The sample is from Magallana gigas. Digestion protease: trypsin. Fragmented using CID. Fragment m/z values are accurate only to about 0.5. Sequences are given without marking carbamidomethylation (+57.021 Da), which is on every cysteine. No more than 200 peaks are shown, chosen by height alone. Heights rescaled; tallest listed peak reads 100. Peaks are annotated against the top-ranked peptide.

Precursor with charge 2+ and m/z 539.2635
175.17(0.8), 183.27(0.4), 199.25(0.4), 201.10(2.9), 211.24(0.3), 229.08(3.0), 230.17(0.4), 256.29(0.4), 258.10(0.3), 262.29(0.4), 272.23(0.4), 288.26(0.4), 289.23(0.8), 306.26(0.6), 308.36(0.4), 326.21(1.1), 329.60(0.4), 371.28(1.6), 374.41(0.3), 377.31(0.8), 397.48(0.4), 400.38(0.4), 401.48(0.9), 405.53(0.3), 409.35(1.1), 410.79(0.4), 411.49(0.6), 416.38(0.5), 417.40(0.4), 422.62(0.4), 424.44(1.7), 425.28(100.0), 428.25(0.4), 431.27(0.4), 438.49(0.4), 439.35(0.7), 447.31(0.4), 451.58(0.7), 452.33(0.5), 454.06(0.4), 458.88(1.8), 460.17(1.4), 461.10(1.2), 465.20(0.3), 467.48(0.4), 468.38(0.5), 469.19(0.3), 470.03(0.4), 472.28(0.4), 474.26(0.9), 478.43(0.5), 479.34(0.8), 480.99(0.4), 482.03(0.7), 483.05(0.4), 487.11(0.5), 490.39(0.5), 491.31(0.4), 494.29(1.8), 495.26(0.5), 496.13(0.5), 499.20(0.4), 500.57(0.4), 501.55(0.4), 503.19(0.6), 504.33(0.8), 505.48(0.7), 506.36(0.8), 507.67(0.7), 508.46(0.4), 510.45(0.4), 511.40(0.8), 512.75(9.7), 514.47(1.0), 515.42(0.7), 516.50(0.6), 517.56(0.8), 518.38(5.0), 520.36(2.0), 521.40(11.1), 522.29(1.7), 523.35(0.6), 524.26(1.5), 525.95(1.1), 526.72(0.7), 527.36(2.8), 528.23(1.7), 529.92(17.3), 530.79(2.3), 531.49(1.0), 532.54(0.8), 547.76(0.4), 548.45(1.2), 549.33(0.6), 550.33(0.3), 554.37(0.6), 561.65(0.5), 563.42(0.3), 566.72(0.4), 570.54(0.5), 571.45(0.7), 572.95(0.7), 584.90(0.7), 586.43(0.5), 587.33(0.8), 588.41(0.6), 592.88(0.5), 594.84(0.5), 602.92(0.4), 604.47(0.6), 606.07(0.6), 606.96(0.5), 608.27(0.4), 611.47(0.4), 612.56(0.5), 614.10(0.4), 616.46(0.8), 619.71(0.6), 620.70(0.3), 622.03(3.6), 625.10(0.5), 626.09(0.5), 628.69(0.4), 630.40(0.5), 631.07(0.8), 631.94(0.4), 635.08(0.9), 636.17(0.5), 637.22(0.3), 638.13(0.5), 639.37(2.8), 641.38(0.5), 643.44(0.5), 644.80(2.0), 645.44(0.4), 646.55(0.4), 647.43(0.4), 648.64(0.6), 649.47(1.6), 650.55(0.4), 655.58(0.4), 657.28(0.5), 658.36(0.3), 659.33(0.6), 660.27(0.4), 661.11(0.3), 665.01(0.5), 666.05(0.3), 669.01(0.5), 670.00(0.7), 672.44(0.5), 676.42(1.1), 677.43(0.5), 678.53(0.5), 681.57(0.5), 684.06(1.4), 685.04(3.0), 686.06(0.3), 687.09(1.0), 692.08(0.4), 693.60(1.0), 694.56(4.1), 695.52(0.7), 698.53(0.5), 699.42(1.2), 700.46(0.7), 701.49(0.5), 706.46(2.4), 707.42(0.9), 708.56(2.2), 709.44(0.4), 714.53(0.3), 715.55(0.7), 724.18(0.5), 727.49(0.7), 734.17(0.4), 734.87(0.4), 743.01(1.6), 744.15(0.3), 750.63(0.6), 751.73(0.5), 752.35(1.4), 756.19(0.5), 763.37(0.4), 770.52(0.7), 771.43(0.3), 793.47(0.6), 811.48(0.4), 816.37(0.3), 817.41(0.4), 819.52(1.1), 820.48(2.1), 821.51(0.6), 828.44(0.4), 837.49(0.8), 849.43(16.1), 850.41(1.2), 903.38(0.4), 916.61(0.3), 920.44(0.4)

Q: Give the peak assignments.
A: 425.28 y7²⁺, 529.92 precursor-H2O²⁺, 849.43 y7, 229.08 b2, 201.10 a2, 639.37 y5, 850.41 y7 iso1

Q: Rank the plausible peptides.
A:
  DLPIDDFSR (0.99)

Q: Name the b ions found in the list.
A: b2.

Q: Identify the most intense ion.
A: m/z 425.28 is labelled y7²⁺, which refers to the last 7 residues (PIDDFSR), charge 2+.